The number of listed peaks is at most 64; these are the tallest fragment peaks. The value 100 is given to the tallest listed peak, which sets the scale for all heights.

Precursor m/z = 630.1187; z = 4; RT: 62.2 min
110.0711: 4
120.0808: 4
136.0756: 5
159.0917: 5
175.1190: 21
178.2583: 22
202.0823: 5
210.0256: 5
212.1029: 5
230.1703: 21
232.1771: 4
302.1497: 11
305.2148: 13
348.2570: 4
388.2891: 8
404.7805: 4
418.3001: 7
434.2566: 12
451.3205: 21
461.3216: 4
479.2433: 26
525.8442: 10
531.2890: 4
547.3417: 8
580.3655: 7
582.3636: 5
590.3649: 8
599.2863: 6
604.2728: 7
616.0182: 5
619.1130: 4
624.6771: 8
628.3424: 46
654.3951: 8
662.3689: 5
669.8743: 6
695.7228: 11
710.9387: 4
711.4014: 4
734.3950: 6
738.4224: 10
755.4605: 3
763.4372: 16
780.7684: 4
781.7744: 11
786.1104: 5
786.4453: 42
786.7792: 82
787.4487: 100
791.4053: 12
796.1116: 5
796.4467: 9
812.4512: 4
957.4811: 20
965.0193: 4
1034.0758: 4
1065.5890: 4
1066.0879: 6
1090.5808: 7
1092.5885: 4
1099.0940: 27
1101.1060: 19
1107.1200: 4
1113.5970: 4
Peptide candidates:
  (+304.21)-AK(+304.21)LEEQLRETMEK(+304.21) | fairly high
Modifications: a TMTpro tag on the N-terminus, a TMTpro tag on K2 and a TMTpro tag on K13 | Formula: C91[13C]21H192N22[15N]6O33S | Calculated mass: 2516.4454 Da | Cleavages seen: 10 of 12 | Source protein: GrpE protein homolog 1, mitochondrial (Grpel1, Q99LP6) | Protein positions: 65-77
Peak assignments: tag ion at 305.2148, a1 at 348.2570, b2^2 at 404.7805, y1 at 451.3205, b3^2 at 461.3216, b4^2 at 525.8442, y2 at 580.3655, b5^2 at 590.3649, b6^2 at 654.3951, y8^2 at 669.8743, b7^2 at 710.9387, y3 at 711.4014, y9^2 at 734.3950, y4 at 812.4512, b12^2 at 1034.0758

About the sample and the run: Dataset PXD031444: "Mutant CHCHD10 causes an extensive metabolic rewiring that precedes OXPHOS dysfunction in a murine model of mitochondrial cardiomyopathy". Derived from Mus musculus. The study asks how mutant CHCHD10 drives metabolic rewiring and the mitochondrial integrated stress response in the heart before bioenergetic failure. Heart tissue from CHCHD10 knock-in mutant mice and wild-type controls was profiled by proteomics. Sample details: material: heart. The proteins underwent trypsin digestion. MS/MS on Orbitrap Fusion Lumos, fragmentation by HCD.